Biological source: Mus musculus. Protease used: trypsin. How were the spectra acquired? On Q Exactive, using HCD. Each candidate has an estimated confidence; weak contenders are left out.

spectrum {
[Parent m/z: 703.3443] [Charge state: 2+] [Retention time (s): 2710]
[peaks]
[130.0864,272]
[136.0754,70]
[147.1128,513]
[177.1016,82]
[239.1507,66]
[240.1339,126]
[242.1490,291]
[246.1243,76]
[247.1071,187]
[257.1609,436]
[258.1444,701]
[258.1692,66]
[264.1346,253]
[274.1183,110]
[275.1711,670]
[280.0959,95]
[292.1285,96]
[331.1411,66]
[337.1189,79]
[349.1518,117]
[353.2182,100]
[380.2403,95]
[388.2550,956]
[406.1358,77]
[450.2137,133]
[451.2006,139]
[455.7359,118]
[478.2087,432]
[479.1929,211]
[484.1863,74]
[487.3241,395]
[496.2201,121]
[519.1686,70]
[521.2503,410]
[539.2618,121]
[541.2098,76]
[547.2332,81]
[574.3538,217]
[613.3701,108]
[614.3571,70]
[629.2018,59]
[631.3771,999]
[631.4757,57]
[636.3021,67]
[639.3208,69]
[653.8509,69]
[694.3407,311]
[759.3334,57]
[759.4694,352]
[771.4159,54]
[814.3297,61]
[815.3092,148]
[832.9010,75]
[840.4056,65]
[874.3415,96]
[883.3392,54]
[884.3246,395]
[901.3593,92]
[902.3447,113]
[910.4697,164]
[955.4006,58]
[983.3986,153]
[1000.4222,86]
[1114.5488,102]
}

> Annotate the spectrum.
147.1128 y1
275.1711 y2
388.2550 y3
487.3241 y4
574.3538 y5
631.3771 y6
759.4694 y7
380.2403 y7++
910.4697 y8
455.7359 y8++
1114.5488 y10
639.3208 y11++
292.1285 b2
349.1518 b3
496.2201 b4
130.0864 y1-NH3
257.1609 y2-H2O
258.1444 y2-NH3
613.3701 y6-H2O
614.3571 y6-NH3
274.1183 b2-H2O
331.1411 b3-H2O
478.2087 b4-H2O
479.1929 b4-NH3
629.2018 b5-H2O
815.3092 b7-NH3
901.3593 b8-H2O
902.3447 b8-NH3
1000.4222 b9-H2O
264.1346 a2
694.3407 parent-H2O++
242.1490 int IQ
280.0959 int C(triox)K
337.1189 int C(triox)KG
484.1863 int GFC(triox)K
136.0754 immonium Y

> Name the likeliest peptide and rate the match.
QYGFC(triox)KGSVIQK (prob. 0.90)